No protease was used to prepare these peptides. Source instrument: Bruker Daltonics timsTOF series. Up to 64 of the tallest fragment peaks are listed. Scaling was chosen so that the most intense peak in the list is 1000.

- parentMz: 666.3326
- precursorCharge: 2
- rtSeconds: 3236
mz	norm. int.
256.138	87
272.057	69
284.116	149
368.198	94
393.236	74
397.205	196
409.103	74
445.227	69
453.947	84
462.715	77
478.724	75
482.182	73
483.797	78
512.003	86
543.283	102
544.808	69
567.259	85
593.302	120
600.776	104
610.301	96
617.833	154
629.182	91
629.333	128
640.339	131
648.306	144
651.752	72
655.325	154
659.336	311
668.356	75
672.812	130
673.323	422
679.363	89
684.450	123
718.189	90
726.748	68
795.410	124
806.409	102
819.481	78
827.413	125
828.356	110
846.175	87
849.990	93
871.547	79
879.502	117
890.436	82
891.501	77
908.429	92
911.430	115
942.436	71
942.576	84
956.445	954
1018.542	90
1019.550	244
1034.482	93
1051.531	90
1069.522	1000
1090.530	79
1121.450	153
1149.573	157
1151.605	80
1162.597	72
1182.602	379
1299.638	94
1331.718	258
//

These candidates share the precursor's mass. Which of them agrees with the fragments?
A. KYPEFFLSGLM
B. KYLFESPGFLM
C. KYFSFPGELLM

KYFSFPGELLM, listed as C. Count of matched b and y ions: 2 for A, 2 for B and 8 for C.

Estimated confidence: near certain
Fragment matches:
ion	m/z
y6	659.336
y7	806.409
b5	673.323
b7	827.413
b8	956.445
b8(2+)	478.724
b9	1069.522
b10	1182.602
b5-H2O	655.325
b9-H2O	1051.531
internal PGE	284.116
internal PGEL	397.205